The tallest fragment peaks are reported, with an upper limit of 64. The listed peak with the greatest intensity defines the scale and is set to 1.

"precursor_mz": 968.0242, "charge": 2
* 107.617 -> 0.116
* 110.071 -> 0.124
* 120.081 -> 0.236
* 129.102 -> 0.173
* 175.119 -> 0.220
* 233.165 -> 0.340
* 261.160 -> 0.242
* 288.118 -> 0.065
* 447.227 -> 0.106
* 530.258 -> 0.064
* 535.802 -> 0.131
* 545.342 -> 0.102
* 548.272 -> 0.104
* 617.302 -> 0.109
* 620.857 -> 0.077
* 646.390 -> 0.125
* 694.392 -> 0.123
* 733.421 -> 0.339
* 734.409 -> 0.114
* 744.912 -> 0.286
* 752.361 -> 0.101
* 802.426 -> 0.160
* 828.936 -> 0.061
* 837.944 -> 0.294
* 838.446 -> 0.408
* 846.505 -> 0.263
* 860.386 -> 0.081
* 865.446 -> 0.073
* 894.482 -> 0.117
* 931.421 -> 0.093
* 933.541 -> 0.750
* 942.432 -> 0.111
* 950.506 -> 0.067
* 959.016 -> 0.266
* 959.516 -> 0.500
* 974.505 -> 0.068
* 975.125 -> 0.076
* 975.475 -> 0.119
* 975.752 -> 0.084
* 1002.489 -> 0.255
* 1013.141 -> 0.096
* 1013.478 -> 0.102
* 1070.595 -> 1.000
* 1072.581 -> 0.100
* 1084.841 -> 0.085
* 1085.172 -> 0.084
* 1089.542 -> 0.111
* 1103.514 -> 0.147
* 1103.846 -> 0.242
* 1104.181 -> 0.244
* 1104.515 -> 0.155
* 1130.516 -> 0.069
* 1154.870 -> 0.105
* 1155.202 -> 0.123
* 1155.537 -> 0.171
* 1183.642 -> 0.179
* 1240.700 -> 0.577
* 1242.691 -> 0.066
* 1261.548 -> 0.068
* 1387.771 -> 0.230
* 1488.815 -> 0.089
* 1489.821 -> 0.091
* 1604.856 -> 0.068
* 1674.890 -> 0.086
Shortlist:
  FLADTFGLHSLSTGSLLR - secure, 99%
Modifications: none | Molecular formula: C88H139N23O26 | Mass error: +4.0 ppm | Matched intensity: 69% | Protein match: Adenylate kinase (adk, B2UQN1) | Protein positions: 23-40 | Species: Akkermansia muciniphila
Fragment ions: 110.071 immonium H | 120.081 immonium F | 175.119 y1+ | 233.165 a2+ | 261.160 b2+ | 288.118 int(ADT) | 447.227 b4+ | 530.258 b5-H2O+ | 535.802 y10++ | 545.342 y5+ | 548.272 b5+ | 620.857 y12++ | 646.390 y6+ | 694.392 y13++ | 733.421 y7+ | 744.912 y14++ | 752.361 b7+ | 802.426 y15++ | 828.936 y16-H2O++ | 837.944 y16++ | 838.446 y16++ isotope | 846.505 y8+ | 865.446 b8+ | 894.482 y17++ | 933.541 y9+ | 959.016 precursor-H2O++ | 959.516 precursor-NH3++ | 1070.595 y10+ | 1089.542 b10+ | 1240.700 y12+ | 1387.771 y13+ | 1488.815 y14+ | 1489.821 y14+ isotope | 1674.890 y16+

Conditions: The sample derives from Akkermansia muciniphila ATCC BAA-835. The sample: strain: MucT (ATCC BAA-835); material: cells; medium: basal medium; treatment: vehicle control; time: 21 h. The sample was digested using trypsin. Instrument and fragmentation method: Orbitrap Exploris 480, HCD.